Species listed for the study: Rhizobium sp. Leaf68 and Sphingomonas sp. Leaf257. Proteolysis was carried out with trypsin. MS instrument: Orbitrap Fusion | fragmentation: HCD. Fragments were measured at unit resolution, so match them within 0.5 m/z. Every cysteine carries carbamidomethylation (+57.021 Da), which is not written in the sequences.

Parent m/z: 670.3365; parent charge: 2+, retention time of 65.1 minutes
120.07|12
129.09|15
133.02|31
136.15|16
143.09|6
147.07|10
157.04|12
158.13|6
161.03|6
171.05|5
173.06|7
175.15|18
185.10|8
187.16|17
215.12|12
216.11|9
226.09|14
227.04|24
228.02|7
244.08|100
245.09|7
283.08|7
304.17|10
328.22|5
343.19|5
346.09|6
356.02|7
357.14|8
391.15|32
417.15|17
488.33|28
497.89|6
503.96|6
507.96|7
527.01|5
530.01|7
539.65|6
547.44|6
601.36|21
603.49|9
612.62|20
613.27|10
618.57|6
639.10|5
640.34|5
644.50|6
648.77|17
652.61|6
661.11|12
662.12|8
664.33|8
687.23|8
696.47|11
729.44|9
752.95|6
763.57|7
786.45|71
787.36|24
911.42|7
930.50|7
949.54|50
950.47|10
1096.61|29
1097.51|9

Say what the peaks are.
175.15 → y1 +R
304.17 → y2 +E
417.15 → y3 +L
488.33 → y4 +A
601.36 → y5 +L
729.44 → y6 +Q
786.45 → y7 +G
949.54 → y8 +Y
1096.61 → y9 +F
244.08 → b2 +DQ
391.15 → b3 +F
157.04 → y1-H2O
226.09 → b2-H2O
227.04 → b2-NH3
120.07 → F immonium
136.15 → Y immonium
787.36 → y7 iso1
950.47 → y8 iso1
1097.51 → y9 iso1

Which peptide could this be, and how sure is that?
DQFYGQLALER
Confidence: 99%

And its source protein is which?
Lytic transglycosylase domain-containing protein (N4G62_01340, A0ABU5LLP2, Sphingomonas sanguinis), residues 389 to 399 (not unique: other genes encoding it, 3).

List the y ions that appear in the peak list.
y1, y2, y3, y4, y5, y6, y7, y8 and y9.

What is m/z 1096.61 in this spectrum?
m/z 1096.61 is y9: the last 9 residues (FYGQLALER), charge 1+.

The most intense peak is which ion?
The signal at m/z 244.08 corresponds to b2, namely the first 2 residues (DQ), charge 1+.